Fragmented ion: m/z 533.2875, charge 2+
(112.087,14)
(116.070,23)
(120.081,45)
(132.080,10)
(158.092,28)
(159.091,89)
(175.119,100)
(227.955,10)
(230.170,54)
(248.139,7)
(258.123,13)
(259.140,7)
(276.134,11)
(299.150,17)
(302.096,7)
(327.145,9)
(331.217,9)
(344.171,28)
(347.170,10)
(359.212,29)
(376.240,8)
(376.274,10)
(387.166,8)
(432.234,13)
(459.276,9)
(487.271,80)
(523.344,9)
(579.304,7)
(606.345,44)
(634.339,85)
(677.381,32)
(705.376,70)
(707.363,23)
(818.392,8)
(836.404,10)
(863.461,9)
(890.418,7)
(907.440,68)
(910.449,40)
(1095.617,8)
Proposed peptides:
1) [TMT6plex]-AFADAWR (moderate, 70%)
Neutral mass: 1064.560 Da
Ion assignments: 175.119 y1, 432.234 y3, 634.339 b4, 705.376 b5, 158.092 y1-NH3, 344.171 y2-NH3, 606.345 a4, 677.381 a5, 258.123 AW internal, 112.087 imm. R-NH3, 120.081 imm. F, 159.091 imm. W, 230.170 tag ion

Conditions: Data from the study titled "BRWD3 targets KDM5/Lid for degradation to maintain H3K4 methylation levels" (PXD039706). Taxon: Drosophila melanogaster. Sample conditions: material: embryos; time: 18-24 h after egg laying; extract: anti-HA immunoprecipitation; mixed conditions: BRWD3-HA IP and Oregon-R control IP, 3 replicates each. Proteolysis was carried out with trypsin. The instrument was Orbitrap Fusion, and the fragmentation method was HCD.